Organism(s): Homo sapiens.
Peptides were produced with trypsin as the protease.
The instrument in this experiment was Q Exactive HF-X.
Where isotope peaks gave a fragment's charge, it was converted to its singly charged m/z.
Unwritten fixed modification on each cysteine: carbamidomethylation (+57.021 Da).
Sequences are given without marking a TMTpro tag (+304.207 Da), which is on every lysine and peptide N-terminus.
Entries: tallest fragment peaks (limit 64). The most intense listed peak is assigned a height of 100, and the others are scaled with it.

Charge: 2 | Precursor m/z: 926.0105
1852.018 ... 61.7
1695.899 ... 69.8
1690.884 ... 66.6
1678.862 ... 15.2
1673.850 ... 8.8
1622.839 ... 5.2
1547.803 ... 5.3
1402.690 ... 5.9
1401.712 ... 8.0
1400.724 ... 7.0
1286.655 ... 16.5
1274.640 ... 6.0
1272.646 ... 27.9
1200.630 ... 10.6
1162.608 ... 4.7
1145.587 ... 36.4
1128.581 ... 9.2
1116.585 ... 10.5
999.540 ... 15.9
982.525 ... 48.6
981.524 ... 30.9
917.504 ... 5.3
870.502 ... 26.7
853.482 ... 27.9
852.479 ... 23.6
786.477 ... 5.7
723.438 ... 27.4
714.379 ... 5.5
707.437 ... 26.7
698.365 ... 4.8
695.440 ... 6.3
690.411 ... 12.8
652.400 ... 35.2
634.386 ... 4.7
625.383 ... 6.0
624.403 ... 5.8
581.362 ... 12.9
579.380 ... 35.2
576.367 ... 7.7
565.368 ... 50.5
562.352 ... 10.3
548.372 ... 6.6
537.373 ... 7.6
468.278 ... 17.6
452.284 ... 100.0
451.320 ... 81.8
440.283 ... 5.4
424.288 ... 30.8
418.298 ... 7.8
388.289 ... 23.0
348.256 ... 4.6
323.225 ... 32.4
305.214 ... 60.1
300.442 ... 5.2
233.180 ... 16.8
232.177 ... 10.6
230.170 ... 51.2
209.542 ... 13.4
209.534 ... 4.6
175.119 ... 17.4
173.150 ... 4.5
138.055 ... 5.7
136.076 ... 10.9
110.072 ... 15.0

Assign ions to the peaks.
136.076 Imm-Y, 305.214 tag ion, 424.288 a(1), 451.320 y(1), 452.284 b(1), 537.373 a(2), 562.352 y(2)-NH3, 565.368 b(2), 579.380 y(2), 624.403 a(3), 634.386 b(3)-H2O, 652.400 b(3), 690.411 y(3)-NH3, 695.440 a(4), 707.437 y(3), 723.438 b(4), 852.479 b(5), 853.482 y(4)-NH3, 870.502 y(4), 917.504 parent-NH3 2+, 981.524 b(6), 982.525 y(5)-NH3, 999.540 y(5), 1128.581 y(6), 1272.646 b(8), 1286.655 y(8)

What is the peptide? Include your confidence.
FLSAEEYQQK, 99%

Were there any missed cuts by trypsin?
No, none.

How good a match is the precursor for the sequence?
theoretical_mz=926.0108; error=-0.4 ppm.